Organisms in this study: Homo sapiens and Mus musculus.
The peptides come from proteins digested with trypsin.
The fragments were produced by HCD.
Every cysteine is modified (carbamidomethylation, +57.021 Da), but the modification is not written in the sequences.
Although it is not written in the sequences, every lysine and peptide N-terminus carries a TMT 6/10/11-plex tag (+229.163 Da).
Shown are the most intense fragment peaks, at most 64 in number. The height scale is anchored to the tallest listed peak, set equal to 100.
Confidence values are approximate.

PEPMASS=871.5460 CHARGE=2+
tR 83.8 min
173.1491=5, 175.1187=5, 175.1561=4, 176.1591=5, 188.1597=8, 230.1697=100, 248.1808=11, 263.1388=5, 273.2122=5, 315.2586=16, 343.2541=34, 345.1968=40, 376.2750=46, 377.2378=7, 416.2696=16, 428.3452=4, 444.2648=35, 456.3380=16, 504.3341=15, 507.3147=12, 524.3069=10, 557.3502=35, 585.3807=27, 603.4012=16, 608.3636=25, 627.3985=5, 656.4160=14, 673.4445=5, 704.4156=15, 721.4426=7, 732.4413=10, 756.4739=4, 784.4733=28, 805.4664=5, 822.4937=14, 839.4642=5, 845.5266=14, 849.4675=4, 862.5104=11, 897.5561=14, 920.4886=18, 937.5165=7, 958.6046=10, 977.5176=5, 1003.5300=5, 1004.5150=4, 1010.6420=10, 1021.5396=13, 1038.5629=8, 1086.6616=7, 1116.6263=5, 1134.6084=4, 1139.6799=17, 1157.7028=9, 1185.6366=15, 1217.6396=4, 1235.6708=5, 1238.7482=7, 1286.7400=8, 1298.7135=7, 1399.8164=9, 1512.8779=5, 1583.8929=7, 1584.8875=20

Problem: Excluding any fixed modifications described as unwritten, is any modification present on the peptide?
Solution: The answer is no.

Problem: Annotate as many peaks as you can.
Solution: 376.2750 = y1+ +K, 504.3341 = y2+ +Q, 603.4012 = y3+ +V, 732.4413 = y4+ +E, 845.5266 = y5+ +L, 958.6046 = y6+ +I, 1086.6616 = y7+ +Q, 1157.7028 = y8+ +A, 1286.7400 = y9+ +E, 1399.8164 = y10+ +L, 343.2541 = b1+ +L, 456.3380 = b2+ +L, 585.3807 = b3+ +E, 656.4160 = b4+ +A, 784.4733 = b5+ +Q, 897.5561 = b6+ +I, 1010.6420 = b7+ +L, 1139.6799 = b8+ +E, 1238.7482 = b9+ +V, 315.2586 = a1+, 428.3452 = a2+, 756.4739 = a5+, 230.1697 = intact tag

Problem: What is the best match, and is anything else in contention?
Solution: {"LLEAQILEVQK": "very strong"}
Probable co-eluting peptide: DVLFTDTITMK (2+), giving 444.2648 = b2+, 507.3147 = y2+, 557.3502 = b3+, 608.3636 = y3+, 704.4156 = b4+, 721.4426 = y4+, 805.4664 = b5+, 822.4937 = y5+, 920.4886 = b6+, 937.5165 = y6+, 1021.5396 = b7+, 1038.5629 = y7+, 1185.6366 = y8+, 1235.6708 = b9+, 1298.7135 = y9+